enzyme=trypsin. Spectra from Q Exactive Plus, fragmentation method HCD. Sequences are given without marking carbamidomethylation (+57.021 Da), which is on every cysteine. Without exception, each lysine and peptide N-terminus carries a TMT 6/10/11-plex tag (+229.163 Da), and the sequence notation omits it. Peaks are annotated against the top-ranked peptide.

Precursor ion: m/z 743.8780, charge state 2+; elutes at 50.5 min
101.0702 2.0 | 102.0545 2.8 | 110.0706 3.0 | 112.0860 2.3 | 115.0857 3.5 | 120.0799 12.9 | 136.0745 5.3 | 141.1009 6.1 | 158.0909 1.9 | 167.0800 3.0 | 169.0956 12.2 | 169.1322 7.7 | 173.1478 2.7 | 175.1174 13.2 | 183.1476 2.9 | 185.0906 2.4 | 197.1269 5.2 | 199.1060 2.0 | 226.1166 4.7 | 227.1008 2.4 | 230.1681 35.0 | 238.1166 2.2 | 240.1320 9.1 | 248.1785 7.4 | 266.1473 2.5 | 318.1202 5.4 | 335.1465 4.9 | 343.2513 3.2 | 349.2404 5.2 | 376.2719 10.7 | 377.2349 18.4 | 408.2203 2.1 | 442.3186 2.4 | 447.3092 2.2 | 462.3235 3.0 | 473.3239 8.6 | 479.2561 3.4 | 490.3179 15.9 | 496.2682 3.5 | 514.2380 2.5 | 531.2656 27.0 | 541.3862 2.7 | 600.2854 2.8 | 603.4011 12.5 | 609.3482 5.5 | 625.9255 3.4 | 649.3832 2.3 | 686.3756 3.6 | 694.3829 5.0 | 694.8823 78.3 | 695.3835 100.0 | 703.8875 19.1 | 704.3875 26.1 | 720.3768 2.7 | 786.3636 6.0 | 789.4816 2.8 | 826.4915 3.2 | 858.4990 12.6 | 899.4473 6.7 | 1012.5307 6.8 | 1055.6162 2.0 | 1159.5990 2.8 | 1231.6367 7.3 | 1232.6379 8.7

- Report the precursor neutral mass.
  Evaluating 2 × (m/z − 1.00728) gives 1485.741 Da.

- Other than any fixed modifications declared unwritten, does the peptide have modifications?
  Yep: phosphorylation on S5.

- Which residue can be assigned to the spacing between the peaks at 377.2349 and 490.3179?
  The gap amounts to 113.0830; the matching residue is leucine or isoleucine (L/I) at residue mass 113.0841.

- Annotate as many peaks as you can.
  175.1174: y1+, 335.1465: y2+, 531.2656: y4+, 377.2349: b1+, 490.3179: b2+, 603.4011: b3+, 789.4816: b4+, 158.0909: y1-NH3+, 318.1202: y2-NH3+, 514.2380: y4-NH3+, 600.2854: y5-H3PO4+, 786.3636: y6-H3PO4+, 899.4473: y7-H3PO4+, 1012.5307: y8-H3PO4+, 858.4990: b5-H3PO4+, 349.2404: a1+, 462.3235: a2+, 694.8823: prec-H3PO4++, 169.1322: PV-CO internal, 197.1269: PV internal, 112.0860: imm. R-NH3, 120.0799: imm. F, 230.1681: cleaved tag, 695.3835: prec-H3PO4++ isotope

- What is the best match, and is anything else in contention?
  FIIWS[Phospho]PVCR
Match confidence: 99%